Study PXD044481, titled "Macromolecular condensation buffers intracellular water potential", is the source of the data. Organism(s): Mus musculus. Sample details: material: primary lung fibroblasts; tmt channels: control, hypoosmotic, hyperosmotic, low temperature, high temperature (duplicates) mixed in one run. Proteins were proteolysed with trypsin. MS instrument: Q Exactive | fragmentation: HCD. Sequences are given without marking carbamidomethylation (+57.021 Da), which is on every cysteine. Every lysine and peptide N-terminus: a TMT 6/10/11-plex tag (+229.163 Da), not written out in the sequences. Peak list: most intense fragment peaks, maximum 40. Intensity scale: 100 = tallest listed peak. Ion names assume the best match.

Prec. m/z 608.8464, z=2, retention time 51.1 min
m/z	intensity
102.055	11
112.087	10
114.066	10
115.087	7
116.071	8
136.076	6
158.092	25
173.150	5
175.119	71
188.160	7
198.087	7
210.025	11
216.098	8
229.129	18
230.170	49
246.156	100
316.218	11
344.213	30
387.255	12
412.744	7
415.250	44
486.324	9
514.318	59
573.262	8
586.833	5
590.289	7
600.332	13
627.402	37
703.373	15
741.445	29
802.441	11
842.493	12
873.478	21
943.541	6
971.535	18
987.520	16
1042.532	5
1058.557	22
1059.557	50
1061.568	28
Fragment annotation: 175.119 [y1], 246.156 [y2], 590.289 [y5], 703.373 [y6], 802.441 [y7], 873.478 [y8], 344.213 [b1], 415.250 [b2], 514.318 [b3], 627.402 [b4], 741.445 [b5], 842.493 [b6], 971.535 [b7], 158.092 [y1-NH3], 229.129 [y2-NH3], 573.262 [y5-NH3], 316.218 [a1], 387.255 [a2], 486.324 [a3], 943.541 [a7], 600.332 [precursor-NH3 2+], 198.087 [int(NT-H2O)], 216.098 [int(NT)], 102.055 [immonium E], 112.087 [immonium R-NH3], 230.170 [whole tag]
Best match: NAVLNTEAR
Conf.: 0.99
Modified residues: only the fixed ones | Elemental formula: C48[13C]4H90N15[15N]O17 | Mass error: +0.7 ppm | Share of listed intensity explained: 77% | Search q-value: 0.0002 | Source protein: BOS complex subunit NCLN (Ncln, Q8VCM8) | Protein positions: 65-73 | Species: Mus musculus | Measured neutral mass: 1215.678 Da